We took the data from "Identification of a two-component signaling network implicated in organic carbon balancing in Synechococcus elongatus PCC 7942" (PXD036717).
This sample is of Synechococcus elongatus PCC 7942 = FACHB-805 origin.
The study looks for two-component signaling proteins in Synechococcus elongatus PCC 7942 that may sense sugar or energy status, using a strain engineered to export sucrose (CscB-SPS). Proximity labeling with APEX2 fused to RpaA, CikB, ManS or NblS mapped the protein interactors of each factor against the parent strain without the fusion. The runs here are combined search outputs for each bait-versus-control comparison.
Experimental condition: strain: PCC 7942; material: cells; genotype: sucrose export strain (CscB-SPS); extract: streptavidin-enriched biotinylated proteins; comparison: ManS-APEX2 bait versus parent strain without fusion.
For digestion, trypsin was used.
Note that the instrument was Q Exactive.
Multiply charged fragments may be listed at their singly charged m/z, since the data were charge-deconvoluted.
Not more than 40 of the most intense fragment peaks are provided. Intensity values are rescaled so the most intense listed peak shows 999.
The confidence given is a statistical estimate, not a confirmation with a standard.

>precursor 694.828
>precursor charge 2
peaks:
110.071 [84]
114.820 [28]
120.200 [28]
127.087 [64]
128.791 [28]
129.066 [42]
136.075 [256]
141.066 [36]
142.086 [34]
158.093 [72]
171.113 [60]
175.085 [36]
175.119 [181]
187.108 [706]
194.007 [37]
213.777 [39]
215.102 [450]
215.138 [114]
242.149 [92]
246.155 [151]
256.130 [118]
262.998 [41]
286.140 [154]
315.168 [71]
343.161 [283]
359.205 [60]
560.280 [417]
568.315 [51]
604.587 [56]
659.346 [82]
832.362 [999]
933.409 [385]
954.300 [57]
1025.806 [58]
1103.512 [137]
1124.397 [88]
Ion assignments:
y1 +R: 175.119
y3 +SP: 359.205
y7: 832.362
y8 +T: 933.409
y10 +GL: 1103.512
b2 +DV: 215.102
b3 +A: 286.140
b4 +G: 343.161
y1-NH3: 158.093
a2: 187.108
a4: 315.168
int. AG: 129.066
int. VA: 171.113
int. LT: 215.138
int. AGL: 242.149
Top candidate: DVAGLTPC[Carbamidomethyl]SESPR
Probability: 0.99
Theoretical neutral mass: 1387.6402 Da; Explained intensity: 68%; Bonds covered: 7 of 12; Organism: Synechococcus sp.; Termini: one end was not made by the enzyme; Residues the ladder does not order: D1-V2, P7-E10, S11-P12